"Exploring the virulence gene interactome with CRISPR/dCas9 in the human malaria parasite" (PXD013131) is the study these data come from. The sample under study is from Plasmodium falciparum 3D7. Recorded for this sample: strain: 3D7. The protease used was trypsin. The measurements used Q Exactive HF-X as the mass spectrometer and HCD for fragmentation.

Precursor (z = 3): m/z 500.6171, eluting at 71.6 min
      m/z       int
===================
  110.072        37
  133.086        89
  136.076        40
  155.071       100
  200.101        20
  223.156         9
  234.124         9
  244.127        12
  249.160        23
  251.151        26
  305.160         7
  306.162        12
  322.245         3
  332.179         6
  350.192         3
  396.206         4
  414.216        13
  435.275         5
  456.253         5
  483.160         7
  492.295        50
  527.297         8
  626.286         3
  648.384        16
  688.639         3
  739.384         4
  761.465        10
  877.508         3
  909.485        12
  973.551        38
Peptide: LYLHPDIGVGFLR
Confidence: 0.90
Competing matches: LYHLPDIGVGFLR (0.05)
The peaks leave doubt about the order of one residue pair.
Molecular formula: C72H110N18O17; Precursor error: -0.1 ppm; Share of listed intensity explained: 50%; Cleavages seen: 6 of 12; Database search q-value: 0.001; Source protein: 40S ribosomal protein S19 (PF3D7_0422400, Q8IFP2); Position in protein: 87-99; Protein's organism: Plasmodium falciparum; Residues whose order the peaks leave open: L1-H4, P5-D6, F11-R13
Peaks accounted for for the leading candidate:
435.275,y3 +FLR
492.295,y4 +G
648.384,y6 +GV
761.465,y7 +I
973.551,y9 +PD
527.297,b4
739.384,b6 +PD
909.485,b8 +IG
249.160,a2
223.156,internal LH-CO
251.151,internal LH
414.216,internal YLH
110.072,Imm-H
136.076,Imm-Y